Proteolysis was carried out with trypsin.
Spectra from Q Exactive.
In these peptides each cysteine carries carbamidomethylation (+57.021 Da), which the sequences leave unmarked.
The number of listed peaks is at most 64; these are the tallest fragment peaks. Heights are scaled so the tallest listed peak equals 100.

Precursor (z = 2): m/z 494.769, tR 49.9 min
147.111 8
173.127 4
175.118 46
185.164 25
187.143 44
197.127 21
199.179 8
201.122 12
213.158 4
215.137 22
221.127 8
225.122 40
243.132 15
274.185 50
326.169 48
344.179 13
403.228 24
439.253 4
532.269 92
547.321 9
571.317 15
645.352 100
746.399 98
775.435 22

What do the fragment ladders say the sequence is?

Precursor record: m/z 494.769 | charge 2+ | neutral mass 987.523 Da.

y ladder (C-terminus first), start = water + proton (19.018):
y1 175.118: +156.100 = R
y2 274.185: +99.067 = V
y3 403.228: +129.043 = E
y4 532.269: +129.041 = E
y5 645.352: +113.083 = L/I
y6 746.399: +101.047 = T
Interval from the last y ion to the full peptide (MH+): 242.13 = possibly E + L/I, or K + N (order not shown)

b ladder, read from the N-terminal end, beginning with a proton (1.007):
b2 243.132: +242.125 = possibly E + L/I, or K + N (order not shown)
b3 344.179: +101.047 = T

These steps get as far as [242.125 Da]TLEEVR, leaving the gaps open. L = Leu or Ile.

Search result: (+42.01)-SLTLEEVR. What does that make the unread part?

(+42.01)-SL accounts for the 242.125 gap (calc. 242.127).
Peptide mass: 987.524 Da (calculated).

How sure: very high
Matched peaks: 175.118 = y1, 215.137 = a2, 225.122 = b2-H2O, 243.132 = b2, 274.185 = y2, 326.169 = b3-H2O, 344.179 = b3, 403.228 = y3, 439.253 = b4-H2O, 532.269 = y4, 645.352 = y5, 746.399 = y6